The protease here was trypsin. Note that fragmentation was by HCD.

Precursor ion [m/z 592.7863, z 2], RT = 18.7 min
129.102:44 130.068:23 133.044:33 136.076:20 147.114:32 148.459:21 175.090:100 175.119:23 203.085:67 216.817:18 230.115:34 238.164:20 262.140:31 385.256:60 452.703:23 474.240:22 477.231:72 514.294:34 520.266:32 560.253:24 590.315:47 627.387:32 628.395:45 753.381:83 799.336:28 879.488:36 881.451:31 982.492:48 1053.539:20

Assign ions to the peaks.
y1 +K 147.114
y2 +D 262.140
y4 +SQ 477.231
y5 +I 590.315
y6 +Y 753.381
y7 +Q 881.451
y8 +T 982.492
y9 +A 1053.539
b2 +MA 203.085
y1-H2O 129.102
a2 175.090
int(TQ) 230.115
immonium Y 136.076

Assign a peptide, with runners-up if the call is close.
#1 MATQYISQDK: 0.99

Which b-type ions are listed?
b2.

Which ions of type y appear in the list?
y1, y2, y4, y5, y6, y7, y8 and y9.